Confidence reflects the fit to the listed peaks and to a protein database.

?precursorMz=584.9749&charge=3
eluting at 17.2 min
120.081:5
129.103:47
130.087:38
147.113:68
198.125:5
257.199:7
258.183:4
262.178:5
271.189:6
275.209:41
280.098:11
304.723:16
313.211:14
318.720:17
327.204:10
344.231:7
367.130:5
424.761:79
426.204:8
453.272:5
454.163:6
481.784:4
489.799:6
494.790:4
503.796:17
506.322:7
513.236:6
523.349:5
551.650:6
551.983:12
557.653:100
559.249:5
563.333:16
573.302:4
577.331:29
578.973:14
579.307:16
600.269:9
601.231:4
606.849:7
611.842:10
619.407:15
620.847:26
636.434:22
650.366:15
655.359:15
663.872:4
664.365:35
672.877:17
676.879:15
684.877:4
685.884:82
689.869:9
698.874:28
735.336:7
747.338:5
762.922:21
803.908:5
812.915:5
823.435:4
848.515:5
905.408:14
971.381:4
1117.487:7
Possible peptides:
#1 RRPLLPDGTFSSC(triox)KK (0.90)
Mods: trioxidation on C13
Chemical formula: C74H125N23O24S
Theoretical neutral mass: 1751.8989 Da
Mass error: +2.3 ppm
Backbone bonds with an ion: 11 of 14
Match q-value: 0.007
Protein match: Histone-lysine N-methyltransferase SETD5 (SETD5, Q9C0A6)
Position in protein: 768-782
Measured neutral mass: 1751.903 Da
Explained peaks: immonium F at 120.081 | y1-H2O at 129.103 | y1-NH3 at 130.087 | y1 at 147.113 | y2-H2O at 257.199 | y2-NH3 at 258.183 | b4++ at 262.178 | y2 at 275.209 | internal-C(triox)K at 280.098 | b2 at 313.211 | b5++ at 318.720 | internal-SC(triox)K at 367.130 | b7++ at 424.761 | y3 at 426.204 | b8++ at 453.272 | internal-SSC(triox)K at 454.163 | b9-H2O++ at 494.790 | b9++ at 503.796 | b4-NH3 at 506.322 | y4 at 513.236 | b4 at 523.349 | y10++ at 559.249 | b10++ at 577.331 | p-H2O+++ at 578.973 | p-NH3+++ at 579.307 | y5 at 600.269 | b11-H2O++ at 611.842 | b5-NH3 at 619.407 | b11++ at 620.847 | b5 at 636.434 | b12-H2O++ at 655.359 | b12++ at 664.365 | y6 at 747.338 | b14++ at 803.908 | b7 at 848.515 | y8 at 905.408 | y10 at 1117.487

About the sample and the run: The sample was sourced from Homo sapiens. Sample conditions: strain: HEK293T; material: cells, anti-FLAG immunoprecipitate (SETD5 gel band); genotype: Flag-SETD5 and OGT overexpression; treatment: Thiamet-G (OGA inhibitor); extract: anti-FLAG immunoprecipitation, in-gel tryptic digest. Digestion enzyme: trypsin. Precursors were fragmented using HCD; instrument: Orbitrap Fusion Lumos.